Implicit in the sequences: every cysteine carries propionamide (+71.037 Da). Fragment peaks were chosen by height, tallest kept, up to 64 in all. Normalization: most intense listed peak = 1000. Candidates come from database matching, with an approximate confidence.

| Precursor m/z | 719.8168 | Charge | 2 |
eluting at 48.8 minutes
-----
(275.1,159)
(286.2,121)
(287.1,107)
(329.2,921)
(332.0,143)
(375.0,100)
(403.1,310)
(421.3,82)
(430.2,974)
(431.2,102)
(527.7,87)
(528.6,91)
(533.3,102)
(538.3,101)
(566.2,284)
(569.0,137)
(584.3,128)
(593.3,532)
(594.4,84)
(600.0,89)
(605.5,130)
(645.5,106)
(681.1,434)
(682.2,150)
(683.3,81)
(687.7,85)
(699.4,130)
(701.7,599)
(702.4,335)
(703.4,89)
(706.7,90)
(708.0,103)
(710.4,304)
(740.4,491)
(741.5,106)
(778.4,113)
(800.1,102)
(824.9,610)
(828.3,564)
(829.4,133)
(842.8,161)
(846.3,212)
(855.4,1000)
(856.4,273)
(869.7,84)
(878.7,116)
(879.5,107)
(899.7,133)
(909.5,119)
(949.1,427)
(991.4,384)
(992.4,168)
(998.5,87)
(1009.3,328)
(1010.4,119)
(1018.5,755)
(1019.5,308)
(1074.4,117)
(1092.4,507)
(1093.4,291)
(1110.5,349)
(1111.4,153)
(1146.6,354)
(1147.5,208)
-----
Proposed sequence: EYGAYDFYTPGR 99%
Formula: C67H87N15O21; Theoretical neutral mass: 1437.6201 Da; Precursor error: -0.7 ppm; Backbone bonds with an ion: 7 of 11
Labelled peaks: 275.1 is b2-H2O, 329.2 is y3, 403.1 is b4-H2O, 421.3 is b4, 430.2 is y4, 431.2 is y4 13C, 566.2 is b5-H2O, 584.3 is b5, 593.3 is y5, 594.4 is y5 13C, 740.4 is y6, 741.5 is y6 13C, 828.3 is b7-H2O, 829.4 is b7-H2O 13C, 846.3 is b7, 855.4 is y7, 856.4 is y7 13C, 991.4 is b8-H2O, 992.4 is b8-H2O 13C, 1009.3 is b8, 1010.4 is b8 13C, 1018.5 is y8, 1019.5 is y8 13C, 1092.4 is b9-H2O, 1093.4 is b9-H2O 13C, 1110.5 is b9, 1111.4 is b9 13C, 1146.6 is y10, 1147.5 is y10 13C

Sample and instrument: Protein cleavage by trypsin. Acquisition: CID on LTQ Orbitrap Velos. Fragment masses are of low resolution, good to about 0.5 m/z.